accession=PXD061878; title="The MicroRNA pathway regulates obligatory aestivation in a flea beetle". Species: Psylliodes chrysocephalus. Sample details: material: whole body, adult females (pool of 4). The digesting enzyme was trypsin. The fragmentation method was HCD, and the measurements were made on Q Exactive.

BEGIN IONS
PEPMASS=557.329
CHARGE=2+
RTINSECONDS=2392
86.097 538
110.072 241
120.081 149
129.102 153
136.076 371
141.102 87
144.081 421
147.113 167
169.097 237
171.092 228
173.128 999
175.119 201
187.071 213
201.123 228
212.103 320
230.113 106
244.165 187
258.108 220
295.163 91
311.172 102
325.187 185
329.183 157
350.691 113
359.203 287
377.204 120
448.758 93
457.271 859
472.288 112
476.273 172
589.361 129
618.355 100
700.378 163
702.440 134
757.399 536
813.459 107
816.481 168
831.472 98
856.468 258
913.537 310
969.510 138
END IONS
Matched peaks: 147.113 (y1 +K), 377.204 (y3 +TE), 476.273 (y4 +V), 589.361 (y5 +I), 702.440 (y6 +L), 816.481 (y7 +N), 913.537 (y8 +P), 457.271 (y8(2+)), 201.123 (b2 +SI), 129.102 (y1-18), 448.758 (y8-17(2+)), 173.128 (a2), 212.103 (internal PN), 325.187 (internal IPN), 86.097 (immonium L/I)
Matches:
1. SIPNLIVTEK (99%)
PTMs: none
Theoretical neutral mass: 1112.6441 Da
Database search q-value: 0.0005
Organism: Psylliodes chrysocephalus
Precursor neutral mass: 1112.643 Da
Residues whose order the peaks leave open: S1-I2, T8-E9